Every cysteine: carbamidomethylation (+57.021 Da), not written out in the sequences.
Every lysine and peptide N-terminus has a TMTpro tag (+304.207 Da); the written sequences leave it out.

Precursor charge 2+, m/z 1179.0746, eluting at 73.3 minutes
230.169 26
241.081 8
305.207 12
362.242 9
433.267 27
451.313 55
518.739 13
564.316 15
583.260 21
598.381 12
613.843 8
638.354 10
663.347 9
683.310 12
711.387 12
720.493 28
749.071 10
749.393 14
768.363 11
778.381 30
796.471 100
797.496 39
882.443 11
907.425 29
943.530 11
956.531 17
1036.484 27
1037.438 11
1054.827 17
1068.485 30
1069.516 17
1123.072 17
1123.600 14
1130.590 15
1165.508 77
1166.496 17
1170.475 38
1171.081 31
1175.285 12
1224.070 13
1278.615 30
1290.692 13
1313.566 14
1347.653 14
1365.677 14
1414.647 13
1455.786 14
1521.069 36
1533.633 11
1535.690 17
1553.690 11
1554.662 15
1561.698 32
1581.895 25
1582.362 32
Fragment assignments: 451.313 is y1, 598.381 is y2, 796.471 is y4, 433.267 is b1, 564.316 is b2, 711.387 is b3, 882.443 is b5, 1068.485 is b7, 1313.566 is b9, 1414.647 is b10, 1561.698 is b11
Proposed peptides:
1. QMFGNADMNTFPTFK (very likely)
Modified residues: only the fixed ones | Formula: C94[13C]14H163N21[15N]4O29S2 | Calculated mass: 2356.1841 Da | Precursor error: -21.0 ppm | Share of listed intensity explained: 27% | Protein: ATP synthase peripheral stalk subunit F6, mitochondrial (ATP5PF, P18859) | Position in protein: 80-94 | Measured neutral mass: 2356.135 Da

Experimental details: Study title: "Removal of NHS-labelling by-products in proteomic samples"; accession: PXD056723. The study covers Homo sapiens and Bos taurus. Experimental condition: strain: Expi293; material: cell line tryptic peptides; treatment: Tris quench. The proteins had been digested by trypsin. Which instrument and fragmentation? Orbitrap Ascend and HCD.